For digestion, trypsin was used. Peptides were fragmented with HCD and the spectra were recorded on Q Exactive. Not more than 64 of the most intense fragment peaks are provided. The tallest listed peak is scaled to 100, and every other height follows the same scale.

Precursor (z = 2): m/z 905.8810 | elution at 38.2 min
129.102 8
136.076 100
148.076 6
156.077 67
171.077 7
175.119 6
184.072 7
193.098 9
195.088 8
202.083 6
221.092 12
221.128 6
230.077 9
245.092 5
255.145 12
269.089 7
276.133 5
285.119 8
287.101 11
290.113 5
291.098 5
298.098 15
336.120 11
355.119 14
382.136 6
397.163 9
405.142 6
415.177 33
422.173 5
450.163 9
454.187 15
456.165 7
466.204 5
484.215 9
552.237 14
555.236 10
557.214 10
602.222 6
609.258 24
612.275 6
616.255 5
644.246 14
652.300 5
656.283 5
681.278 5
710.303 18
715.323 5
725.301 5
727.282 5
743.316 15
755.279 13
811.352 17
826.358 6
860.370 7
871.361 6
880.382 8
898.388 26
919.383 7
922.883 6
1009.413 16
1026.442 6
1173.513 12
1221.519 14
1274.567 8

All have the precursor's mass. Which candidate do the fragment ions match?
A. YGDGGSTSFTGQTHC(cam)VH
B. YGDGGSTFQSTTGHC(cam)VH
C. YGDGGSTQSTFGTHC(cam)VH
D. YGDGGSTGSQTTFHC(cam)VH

B fits best. b and y ions with a match: 9 for A, 14 for B, 10 for C and 9 for D.

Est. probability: 99%
Assignments: 136.08 imm. Y, 156.08 y1, 415.18 y3, 898.39 y8, 609.26 y5, 710.30 y6, 811.35 y7, 1009.41 y9-NH3, 298.10 HC(cam) internal, 454.19 GHC(cam)V internal, 552.24 y4, 355.12 GHC(cam) internal, 221.09 b2, 1173.51 y10, 255.15 y2, 336.12 b3, 287.10 GDGG internal, 230.08 GDG internal, 193.10 a2, 450.16 b5, 397.16 y3-H2O, 880.38 y8-H2O, 195.09 GH internal, 1274.57 y11, 184.07 GGS-H2O internal, 456.17 TGHC(cam) internal, 1026.44 y9, 202.08 GGS internal, 276.13 FQ internal